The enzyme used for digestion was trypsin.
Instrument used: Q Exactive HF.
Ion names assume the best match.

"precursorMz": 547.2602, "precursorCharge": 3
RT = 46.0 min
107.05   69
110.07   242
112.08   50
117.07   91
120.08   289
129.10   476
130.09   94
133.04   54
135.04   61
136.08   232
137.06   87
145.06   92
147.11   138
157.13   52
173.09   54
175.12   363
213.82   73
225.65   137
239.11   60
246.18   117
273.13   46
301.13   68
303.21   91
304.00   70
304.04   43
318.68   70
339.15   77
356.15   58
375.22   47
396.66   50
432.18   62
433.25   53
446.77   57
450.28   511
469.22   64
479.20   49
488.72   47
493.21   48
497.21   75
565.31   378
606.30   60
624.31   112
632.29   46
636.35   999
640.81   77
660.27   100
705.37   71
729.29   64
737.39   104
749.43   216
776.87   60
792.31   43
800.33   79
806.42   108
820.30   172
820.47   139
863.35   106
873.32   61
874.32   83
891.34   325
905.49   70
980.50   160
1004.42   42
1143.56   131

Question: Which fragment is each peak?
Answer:
y5: 636.35
y3: 450.28
y4: 565.31
y1: 175.12
b8: 891.34
immonium F: 120.08
immonium H: 110.07
immonium Y: 136.08
y6: 749.43
b7: 820.30
y8: 980.50
y7: 820.47
y3++: 225.65
y9: 1143.56
a8: 863.35
b6: 660.27
b2: 145.06
a2: 117.07
y2: 303.21
b8-NH3: 874.32
y10++: 640.81
b5: 497.21
y5++: 318.68
HY internal: 301.13
a5: 469.22
b8-H2O: 873.32
y13++: 776.87
TH internal: 239.11
immonium C(cam): 133.04
y3-NH3: 433.25
b5-H2O: 479.20
y6++: 375.22
HY-CO internal: 273.13
a7: 792.31
b9: 1004.42

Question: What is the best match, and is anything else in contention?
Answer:
1. SGNTHYC(cam)AIADFKR | 99%

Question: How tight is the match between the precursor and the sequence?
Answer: With a calculated m/z of 547.2597, the error comes to +0.9 ppm.

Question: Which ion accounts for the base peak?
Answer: At m/z 636.35: y5, corresponding to the last 5 residues (ADFKR), charge 1+.

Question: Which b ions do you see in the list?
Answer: b2, b5, b6, b7, b8 and b9.